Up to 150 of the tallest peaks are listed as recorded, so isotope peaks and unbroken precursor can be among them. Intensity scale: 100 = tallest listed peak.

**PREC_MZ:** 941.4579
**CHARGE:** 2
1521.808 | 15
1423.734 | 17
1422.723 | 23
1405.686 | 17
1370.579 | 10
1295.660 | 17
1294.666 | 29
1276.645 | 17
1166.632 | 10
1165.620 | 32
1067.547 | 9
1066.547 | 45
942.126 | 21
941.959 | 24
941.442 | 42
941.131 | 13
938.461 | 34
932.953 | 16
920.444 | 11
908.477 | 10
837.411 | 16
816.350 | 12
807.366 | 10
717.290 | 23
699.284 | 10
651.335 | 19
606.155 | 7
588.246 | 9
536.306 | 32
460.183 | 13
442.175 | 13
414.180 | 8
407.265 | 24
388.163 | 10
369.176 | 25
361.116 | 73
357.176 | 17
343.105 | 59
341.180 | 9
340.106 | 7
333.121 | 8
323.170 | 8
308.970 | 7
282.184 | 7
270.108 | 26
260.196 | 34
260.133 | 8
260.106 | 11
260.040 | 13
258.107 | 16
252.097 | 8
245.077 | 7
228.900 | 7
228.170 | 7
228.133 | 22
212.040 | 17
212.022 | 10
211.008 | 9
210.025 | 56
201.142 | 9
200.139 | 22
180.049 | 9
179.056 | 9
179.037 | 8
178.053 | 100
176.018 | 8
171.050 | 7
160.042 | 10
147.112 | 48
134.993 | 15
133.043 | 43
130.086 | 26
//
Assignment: EAC[+57.0215]VQEVKTWDEFIK (0.99)
PTMs: carbamidomethylation on C3
Formula: C84H128N20O27S
Monoisotopic mass: 1880.8979 Da
Precursor mass error: +1.8 ppm
Explained intensity: 62%
Bonds covered: 12 of 14
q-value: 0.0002
Observed mass: 1880.901 Da
Order not fixed by the main ion series: E1-C3
Assignments: 361.116 b3, 343.105 b3-H2O, 147.112 y1, 1066.547 y8, 133.043 imm. C(cam), 260.196 y2, 938.461 y7, 536.306 y4, 1165.620 y9, 1294.666 y10, 130.086 y1-NH3, 407.265 y3, 1422.723 y11, 717.290 b6, 200.139 int. VQ-CO, 228.133 int. VQ, 651.335 y5, 1405.686 y11-NH3, 1423.734 y11 isotope, 1295.660 y10 isotope, 357.176 int. VQE, 1276.645 y10-H2O, 932.953 precursor-NH3^2+, 837.411 y6, 258.107 int. QE, 1521.808 y12, 442.175 b4-H2O, 460.183 b4, 816.350 b7, 260.106 int. C[+57.0215]V, 920.444 y7-H2O, 699.284 b6-H2O, 388.163 int. C[+57.0215]VQ, 1166.632 y9 isotope, 1067.547 y8 isotope, 588.246 b5, 333.121 a3, 228.170 int. VK, 245.077 int. DE

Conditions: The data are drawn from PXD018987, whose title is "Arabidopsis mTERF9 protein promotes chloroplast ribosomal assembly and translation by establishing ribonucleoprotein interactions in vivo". The biological material was derived from Arabidopsis thaliana. Protein cleavage by trypsin. Instrument: Q Exactive.